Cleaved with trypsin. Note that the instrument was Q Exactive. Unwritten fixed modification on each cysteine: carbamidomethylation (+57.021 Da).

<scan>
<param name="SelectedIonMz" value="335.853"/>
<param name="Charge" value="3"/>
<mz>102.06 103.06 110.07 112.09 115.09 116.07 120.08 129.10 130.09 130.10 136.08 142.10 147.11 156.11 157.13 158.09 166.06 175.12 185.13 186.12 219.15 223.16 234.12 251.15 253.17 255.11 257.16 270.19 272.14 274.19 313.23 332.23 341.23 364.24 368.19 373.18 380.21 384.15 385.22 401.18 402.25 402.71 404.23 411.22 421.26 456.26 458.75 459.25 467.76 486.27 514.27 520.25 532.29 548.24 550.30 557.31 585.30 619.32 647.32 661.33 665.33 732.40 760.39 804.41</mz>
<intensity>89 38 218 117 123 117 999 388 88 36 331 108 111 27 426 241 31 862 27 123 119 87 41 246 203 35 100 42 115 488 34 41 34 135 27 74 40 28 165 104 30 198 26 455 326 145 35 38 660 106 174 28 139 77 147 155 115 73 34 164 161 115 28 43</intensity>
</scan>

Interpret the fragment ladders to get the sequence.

For the precursor at m/z 335.853 in charge state 3+, the neutral mass is 1004.537 Da.

y ions read from the C-terminal end; the starting point is water plus a proton (19.018):
y1 175.12: +156.10 = R
y2 274.19: +99.07 = V
y3 421.26: +147.07 = F
y4 550.30: +129.04 = E
y5 665.33: +115.03 = D
Delta (MH+ - last y): 340.21 = residues left unassigned

b fragments, read from the N-terminus, starting with one proton (1.007):
b2 185.13: +184.12 = a mass that would fit A + L/I
b3 341.23: +156.10 = R
b4 456.26: +115.03 = D
b5 585.30: +129.04 = E
MH+ minus water minus the last b ion: 402.23 = residues left unassigned

Reading, N- to C-terminus: <gap 184.12>RDEFVR (unresolved stretches are given as masses).

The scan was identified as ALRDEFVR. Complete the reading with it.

The gap of 184.12 is AL, calculated 184.121.
The peptide's calculated mass is 1004.540 Da.

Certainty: very high, 99%
Identified fragments:
175.12	y1
274.19	y2
421.26	y3
550.30	y4
665.33	y5
411.22	y6 2+
467.76	y7 2+
185.13	b2
341.23	b3
456.26	b4
585.30	b5
158.09	y1-NH3
257.16	y2-NH3
404.23	y3-NH3
532.29	y4-H2O
647.32	y5-H2O
804.41	y6-NH3
402.71	y6-NH3 2+
458.75	y7-H2O 2+
459.25	y7-NH3 2+
157.13	a2
313.23	a3
557.31	a5
270.19	int LR
272.14	int RD
385.22	int LRD
401.18	int RDE
514.27	int LRDE
548.24	int RDEF
102.06	immonium E
112.09	immonium R-NH3
120.08	immonium F